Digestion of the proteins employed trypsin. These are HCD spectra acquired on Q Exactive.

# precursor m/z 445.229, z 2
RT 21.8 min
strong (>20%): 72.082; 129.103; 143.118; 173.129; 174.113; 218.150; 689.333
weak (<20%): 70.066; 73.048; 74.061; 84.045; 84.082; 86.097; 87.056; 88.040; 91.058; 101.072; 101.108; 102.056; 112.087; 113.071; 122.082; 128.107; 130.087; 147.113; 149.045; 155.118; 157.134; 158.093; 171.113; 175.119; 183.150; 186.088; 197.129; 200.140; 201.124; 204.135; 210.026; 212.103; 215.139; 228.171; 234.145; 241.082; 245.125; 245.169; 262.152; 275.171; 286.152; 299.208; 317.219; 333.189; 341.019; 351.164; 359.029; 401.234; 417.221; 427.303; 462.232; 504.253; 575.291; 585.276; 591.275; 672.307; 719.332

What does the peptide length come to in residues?
The peptide has 9 residues.

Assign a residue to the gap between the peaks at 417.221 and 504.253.
The gap equals 87.032 and corresponds to serine (S), which has a residue mass of 87.032.

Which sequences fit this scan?
TVNASNAGR (prob. 0.99)

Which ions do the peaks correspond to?
* 72.082 = imm(V)
* 74.061 = a1
* 87.056 = imm(N)
* 112.087 = imm(R-NH3)
* 158.093 = y1-NH3
* 173.129 = a2
* 175.119 = y1
* 201.124 = b2
* 286.152 = y3-NH3
* 417.221 = y4
* 504.253 = y5
* 575.291 = y6
* 672.307 = y7-NH3
* 689.333 = y7